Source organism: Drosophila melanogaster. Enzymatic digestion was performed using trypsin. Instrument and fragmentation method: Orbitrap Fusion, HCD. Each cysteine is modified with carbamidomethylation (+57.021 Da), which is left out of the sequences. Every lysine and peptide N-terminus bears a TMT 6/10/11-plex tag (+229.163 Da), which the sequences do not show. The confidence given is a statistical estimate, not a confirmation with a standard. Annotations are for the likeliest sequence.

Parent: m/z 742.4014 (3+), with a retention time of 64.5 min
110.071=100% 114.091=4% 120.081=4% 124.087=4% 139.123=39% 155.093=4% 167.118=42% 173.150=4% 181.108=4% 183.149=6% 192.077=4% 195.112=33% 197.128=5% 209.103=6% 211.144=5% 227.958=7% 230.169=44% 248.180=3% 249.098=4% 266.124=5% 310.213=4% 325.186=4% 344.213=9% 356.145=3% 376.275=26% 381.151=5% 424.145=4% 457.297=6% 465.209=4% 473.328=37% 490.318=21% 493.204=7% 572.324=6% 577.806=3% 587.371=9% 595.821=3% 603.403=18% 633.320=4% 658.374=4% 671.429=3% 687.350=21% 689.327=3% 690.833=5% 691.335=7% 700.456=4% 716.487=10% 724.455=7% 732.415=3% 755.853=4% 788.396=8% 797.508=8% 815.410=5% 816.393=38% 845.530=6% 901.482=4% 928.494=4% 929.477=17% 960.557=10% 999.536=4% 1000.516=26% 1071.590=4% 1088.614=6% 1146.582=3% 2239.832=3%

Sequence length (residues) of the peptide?
Residues: 15.

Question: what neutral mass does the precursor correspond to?
2224.182 Da, where the mass equals 3 times (m/z − 1.00728).

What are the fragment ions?
| m/z | ion |
|---|---|
| 110.071 | imm. H |
| 230.169 | whole tag |
| 816.393 | b5+ |
| 376.275 | y1+ |
| 1000.516 | b7+ |
| 687.350 | b4+ |
| 490.318 | y2+ |
| 603.403 | y3+ |
| 929.477 | b6+ |
| 716.487 | y4+ |
| 960.557 | y6+ |
| 344.213 | b1+ |
| 788.396 | a5+ |
| 691.335 | b10++ iso1 |
| 845.530 | y5+ |
| 457.297 | b2+ |
| 572.324 | b3+ |
| 1088.614 | y7+ |
| 209.103 | int(AH) |
| 266.124 | int(HQ) |
| 381.151 | int(HQD) |
| 690.833 | b10++ |
| 1071.590 | y7-NH3+ |
| 901.482 | a6+ |
| 633.320 | b9++ |
| 181.108 | int(AH-CO) |

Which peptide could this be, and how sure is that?
1. NLN(deam)DEIAHQDELINK (near certain)

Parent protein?
Myosin heavy chain, muscle (Mhc, P05661), residues 976 to 990; the same sequence is also encoded elsewhere (other genes: 2).

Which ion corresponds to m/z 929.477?
m/z 929.477: b6+, the first 6 residues (NLNDEI), charge 1+.